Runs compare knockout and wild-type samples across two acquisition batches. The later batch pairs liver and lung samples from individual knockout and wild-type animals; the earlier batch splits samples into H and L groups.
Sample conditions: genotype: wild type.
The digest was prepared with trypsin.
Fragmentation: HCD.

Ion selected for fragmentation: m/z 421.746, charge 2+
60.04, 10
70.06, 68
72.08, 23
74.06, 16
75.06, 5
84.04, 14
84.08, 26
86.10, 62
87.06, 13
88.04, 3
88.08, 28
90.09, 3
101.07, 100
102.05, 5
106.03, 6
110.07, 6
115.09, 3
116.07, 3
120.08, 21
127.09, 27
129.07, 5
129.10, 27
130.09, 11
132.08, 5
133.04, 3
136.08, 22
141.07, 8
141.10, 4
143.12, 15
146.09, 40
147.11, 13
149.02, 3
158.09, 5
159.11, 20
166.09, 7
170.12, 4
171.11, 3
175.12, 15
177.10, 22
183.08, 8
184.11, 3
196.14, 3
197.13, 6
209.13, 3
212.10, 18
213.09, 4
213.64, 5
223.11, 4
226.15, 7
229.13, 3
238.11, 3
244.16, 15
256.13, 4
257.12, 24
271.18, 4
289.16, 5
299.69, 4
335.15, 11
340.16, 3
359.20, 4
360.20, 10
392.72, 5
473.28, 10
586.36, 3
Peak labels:
y1 +R: 175.12
y3 +GG: 289.16
y4 +A: 360.20
y5 +L: 473.28
y6 +I: 586.36
b1 +(+57.02)-A: 129.07
b2 +Q: 257.12
y1-NH3: 158.09
a1: 101.07
a2: 229.13
immonium Q-NH3: 84.04
immonium L/I: 86.10
Suggested sequence: (+57.02)-AQILAGGR
Confidence: 75%
Precursor neutral mass: 841.477 Da